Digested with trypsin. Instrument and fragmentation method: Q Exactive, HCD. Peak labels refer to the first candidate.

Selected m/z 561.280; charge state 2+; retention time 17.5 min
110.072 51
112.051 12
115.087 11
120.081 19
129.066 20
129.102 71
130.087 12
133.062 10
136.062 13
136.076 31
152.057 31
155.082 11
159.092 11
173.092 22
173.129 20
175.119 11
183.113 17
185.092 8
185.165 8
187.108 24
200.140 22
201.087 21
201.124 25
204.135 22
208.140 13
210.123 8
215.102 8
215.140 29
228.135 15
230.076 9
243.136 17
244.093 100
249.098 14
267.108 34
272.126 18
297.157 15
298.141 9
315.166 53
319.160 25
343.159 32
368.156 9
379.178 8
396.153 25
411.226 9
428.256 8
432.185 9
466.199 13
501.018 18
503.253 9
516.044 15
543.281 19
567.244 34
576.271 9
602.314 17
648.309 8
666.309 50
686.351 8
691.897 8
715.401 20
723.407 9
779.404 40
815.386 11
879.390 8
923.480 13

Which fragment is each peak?
129.066 (b2); 129.102 (y1-H2O); 130.087 (y1-NH3); 187.108 (y2-NH3); 204.135 (y2); 244.093 (b3); 272.126 (internal-GDV); 315.166 (a4); 319.160 (y3); 343.159 (b4); 466.199 (y4); 567.244 (y5); 602.314 (y6-CH4SO); 648.309 (y6-H2O); 666.309 (y6); 715.401 (y7-CH4SO); 779.404 (y7)

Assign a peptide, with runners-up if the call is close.
AGDVIVTM[+15.9949]N[+0.9840]GK
Match confidence: 99%

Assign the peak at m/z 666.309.
The peak at m/z 666.309 belongs to y6, i.e. the last 6 residues (VTMNGK), charge 1+.